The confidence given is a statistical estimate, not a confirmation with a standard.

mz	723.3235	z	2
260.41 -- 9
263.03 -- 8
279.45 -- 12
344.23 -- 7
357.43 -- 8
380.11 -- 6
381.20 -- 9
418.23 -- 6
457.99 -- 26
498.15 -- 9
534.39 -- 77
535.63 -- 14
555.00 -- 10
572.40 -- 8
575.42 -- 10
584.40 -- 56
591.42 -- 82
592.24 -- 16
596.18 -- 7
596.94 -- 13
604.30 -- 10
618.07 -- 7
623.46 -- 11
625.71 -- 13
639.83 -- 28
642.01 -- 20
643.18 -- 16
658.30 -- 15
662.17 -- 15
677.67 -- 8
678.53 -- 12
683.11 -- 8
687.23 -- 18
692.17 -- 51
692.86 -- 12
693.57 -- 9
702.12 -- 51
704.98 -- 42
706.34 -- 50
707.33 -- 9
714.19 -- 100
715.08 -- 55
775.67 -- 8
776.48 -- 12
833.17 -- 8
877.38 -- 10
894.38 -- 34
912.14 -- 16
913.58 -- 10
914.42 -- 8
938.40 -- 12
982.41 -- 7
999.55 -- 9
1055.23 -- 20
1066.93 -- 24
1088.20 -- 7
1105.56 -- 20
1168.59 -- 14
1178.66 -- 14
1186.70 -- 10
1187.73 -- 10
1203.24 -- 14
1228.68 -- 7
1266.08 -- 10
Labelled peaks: 534.39 [y4], 662.17 [y5], 584.40 [y10++], 380.11 [b3], 999.55 [b9], 894.38 [b8-H2O], 982.41 [b9-NH3], 1168.59 [b10-NH3], 714.19 [prec-H2O++]
Best match: DYTSGM[+15.9949]LQSWNK (confidence 98%)
Mods: oxidation on M6 | Molecular formula: C62H92N16O22S | Calculated monoisotopic mass: 1444.6293 Da | Explained intensity: 26% | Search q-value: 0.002 | Organism: Serendipita vermifera | Precursor neutral mass: 1444.632 Da

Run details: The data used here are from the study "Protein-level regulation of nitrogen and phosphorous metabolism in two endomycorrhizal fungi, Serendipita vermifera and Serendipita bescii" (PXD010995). In terms of species, the sample is from Serendipita vermifera MAFF 305830. Recorded for this sample: method: 2D LC-MS/MS, LTQ Orbitrap. Digestion: trypsin. Fragments were measured at unit resolution, so match them within 0.5 m/z.